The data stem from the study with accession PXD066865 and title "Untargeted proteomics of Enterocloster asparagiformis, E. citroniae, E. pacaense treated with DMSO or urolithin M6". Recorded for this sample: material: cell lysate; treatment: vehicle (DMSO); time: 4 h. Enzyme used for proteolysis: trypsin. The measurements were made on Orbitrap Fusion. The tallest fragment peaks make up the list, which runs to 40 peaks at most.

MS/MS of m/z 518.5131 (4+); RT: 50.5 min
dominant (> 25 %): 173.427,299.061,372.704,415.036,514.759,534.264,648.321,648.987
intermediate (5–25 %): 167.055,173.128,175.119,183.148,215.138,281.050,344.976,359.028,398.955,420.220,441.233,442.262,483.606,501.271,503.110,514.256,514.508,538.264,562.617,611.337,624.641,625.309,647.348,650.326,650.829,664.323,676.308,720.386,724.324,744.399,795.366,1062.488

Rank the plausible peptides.
KAADGEYRDIAHPINSGTR
Conf.: 99%

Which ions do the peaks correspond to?
y5 = 534.264, y7^2 = 372.704, prec-NH3^4 iso2 = 514.759, y18^3 = 648.321, b12^2 = 664.323, prec-NH3^4 = 514.256, y7 = 744.399, prec-NH3^4 iso1 = 514.508, y17^3 = 624.641, y6 = 647.348, y15^3 = 562.617, y8^2 = 441.233, y4 = 420.220, y1 = 175.119

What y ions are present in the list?
y1, y4, y5, y6, y7, y8, y15, y17 and y18.

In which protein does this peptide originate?
Putative septation protein SpoVG (spoVG, C0CUS4, [Clostridium] asparagiforme), residues 51 to 69.